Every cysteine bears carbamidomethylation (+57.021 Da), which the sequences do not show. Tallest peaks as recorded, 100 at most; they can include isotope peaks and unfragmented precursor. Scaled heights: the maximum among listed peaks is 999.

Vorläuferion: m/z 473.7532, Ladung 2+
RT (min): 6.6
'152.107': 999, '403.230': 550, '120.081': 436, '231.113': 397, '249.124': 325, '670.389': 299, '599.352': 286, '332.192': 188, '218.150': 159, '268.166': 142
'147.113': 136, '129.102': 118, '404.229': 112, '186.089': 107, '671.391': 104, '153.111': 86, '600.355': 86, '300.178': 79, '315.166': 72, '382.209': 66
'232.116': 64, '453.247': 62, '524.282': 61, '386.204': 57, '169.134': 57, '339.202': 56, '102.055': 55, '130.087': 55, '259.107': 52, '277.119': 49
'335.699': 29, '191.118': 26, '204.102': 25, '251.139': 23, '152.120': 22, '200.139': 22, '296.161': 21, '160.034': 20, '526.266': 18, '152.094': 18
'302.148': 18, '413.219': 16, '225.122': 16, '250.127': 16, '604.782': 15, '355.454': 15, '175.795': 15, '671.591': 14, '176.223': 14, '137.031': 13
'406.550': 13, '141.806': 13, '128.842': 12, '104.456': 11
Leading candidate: EFAK(+68.03)ANAK
Confidence: confident, 99%
Explained intensity: 65%; Bond coverage: 6 of 7; From protein: Large ribosomal subunit protein uL10 (rplJ, P0A7J5); Position in protein: 98-105; Species: Escherichia coli; Neutral mass: 945.492 Da
Peak assignments: 147.113 is y1 | 218.150 is y2 | 332.192 is y3 | 403.230 is y4 | 599.352 is y5 | 300.178 is y5²⁺ | 670.389 is y6 | 335.699 is y6²⁺ | 277.119 is b2 | 129.102 is y1-H2O | 130.087 is y1-NH3 | 200.139 is y2-H2O | 315.166 is y3-NH3 | 386.204 is y4-NH3 | 259.107 is b2-H2O | 526.266 is b4-H2O | 102.055 is a1 | 249.124 is a2 | 186.089 is internal AN | 268.166 is internal AK(+68.03) | 339.202 is internal AK(+68.03)A | 382.209 is internal K(+68.03)AN | 453.247 is internal AK(+68.03)AN | 120.081 is imm. F | 250.127 is a2 13C | 404.229 is y4 13C | 600.355 is y5 13C | 671.391 is y6 13C

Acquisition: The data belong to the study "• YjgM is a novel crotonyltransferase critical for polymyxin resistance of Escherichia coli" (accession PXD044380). Organism: Escherichia coli. Recorded for this sample: material: whole-cell protein; genotype: wild type; extract: crotonyl-lysine peptide enrichment. Peptides were produced with trypsin as the protease. The spectra come from Q Exactive, and fragmentation was by HCD.